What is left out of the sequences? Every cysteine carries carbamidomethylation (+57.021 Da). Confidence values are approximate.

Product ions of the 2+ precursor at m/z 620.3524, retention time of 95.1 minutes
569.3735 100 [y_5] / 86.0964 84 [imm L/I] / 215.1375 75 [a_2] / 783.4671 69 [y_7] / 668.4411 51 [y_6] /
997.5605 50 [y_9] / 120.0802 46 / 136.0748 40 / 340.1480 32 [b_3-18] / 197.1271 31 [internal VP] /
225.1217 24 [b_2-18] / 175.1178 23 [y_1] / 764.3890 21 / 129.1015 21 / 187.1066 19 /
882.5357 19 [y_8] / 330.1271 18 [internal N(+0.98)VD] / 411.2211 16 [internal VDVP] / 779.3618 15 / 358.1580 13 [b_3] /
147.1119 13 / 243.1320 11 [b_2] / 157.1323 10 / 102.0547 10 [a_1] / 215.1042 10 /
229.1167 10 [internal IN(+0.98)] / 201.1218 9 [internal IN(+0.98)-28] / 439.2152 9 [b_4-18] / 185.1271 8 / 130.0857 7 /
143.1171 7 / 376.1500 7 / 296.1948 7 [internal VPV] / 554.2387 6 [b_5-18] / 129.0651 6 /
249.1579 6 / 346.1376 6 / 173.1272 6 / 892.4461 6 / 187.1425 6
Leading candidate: EIN(+0.98)VDVPVVVR - confident
Share of listed intensity explained: 72%; Bond coverage: 6 of 10; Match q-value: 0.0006

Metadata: Enzyme: trypsin. Instrument: Q Exactive Plus (fragmentation by HCD).